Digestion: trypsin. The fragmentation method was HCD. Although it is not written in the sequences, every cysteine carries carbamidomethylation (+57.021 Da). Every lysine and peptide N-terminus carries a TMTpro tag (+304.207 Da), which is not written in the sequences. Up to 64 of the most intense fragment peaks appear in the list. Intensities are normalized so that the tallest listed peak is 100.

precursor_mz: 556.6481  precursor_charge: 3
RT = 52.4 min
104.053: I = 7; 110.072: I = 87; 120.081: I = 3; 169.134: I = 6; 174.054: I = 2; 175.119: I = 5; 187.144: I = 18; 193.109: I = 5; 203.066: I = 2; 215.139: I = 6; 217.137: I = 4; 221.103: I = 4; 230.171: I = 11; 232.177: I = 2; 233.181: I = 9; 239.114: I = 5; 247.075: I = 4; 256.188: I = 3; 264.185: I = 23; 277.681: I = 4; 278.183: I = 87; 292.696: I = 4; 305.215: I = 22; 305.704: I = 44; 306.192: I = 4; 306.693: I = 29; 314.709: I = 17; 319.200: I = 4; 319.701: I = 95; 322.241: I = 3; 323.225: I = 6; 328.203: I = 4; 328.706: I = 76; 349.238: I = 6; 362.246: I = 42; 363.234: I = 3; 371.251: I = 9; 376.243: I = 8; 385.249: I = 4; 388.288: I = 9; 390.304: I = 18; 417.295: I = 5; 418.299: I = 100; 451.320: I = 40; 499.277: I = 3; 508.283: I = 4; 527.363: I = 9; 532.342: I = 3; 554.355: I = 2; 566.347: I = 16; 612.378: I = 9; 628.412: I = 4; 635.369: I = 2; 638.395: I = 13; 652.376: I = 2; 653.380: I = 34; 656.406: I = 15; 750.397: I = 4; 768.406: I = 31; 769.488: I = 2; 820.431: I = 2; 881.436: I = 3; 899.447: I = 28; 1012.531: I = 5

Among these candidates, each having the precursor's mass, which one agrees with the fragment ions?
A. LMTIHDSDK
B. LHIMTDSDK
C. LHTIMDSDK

C, LHTIMDSDK. Matches among the b and y ions: 6 for A, 7 for B and 13 for C.

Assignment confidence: firm, 99%
Matched peaks: y1 +K at 451.320; y2 +D at 566.347; y3 +S at 653.380; y4 +D at 768.406; y5 +M at 899.447; y6 +I at 1012.531; b1 +L at 418.299; b2^2 +H at 278.183; b3 +T at 656.406; b3^2 at 328.706; b4 +I at 769.488; b4^2 at 385.249; b6^2 +MD at 508.283; y3-H2O at 635.369; y4-H2O at 750.397; y5-H2O at 881.436; b3-H2O at 638.395; b3-H2O^2 at 319.701; b4-H2O^2 at 376.243; b6-H2O^2 at 499.277; a1 at 390.304; a2 at 527.363; a3 at 628.412; int. TI-CO at 187.144; int. DS at 203.066; int. TI at 215.139; int. HT-H2O at 221.103; int. HT at 239.114; int. MD at 247.075; imm M at 104.053; imm H at 110.072; cleaved tag at 305.215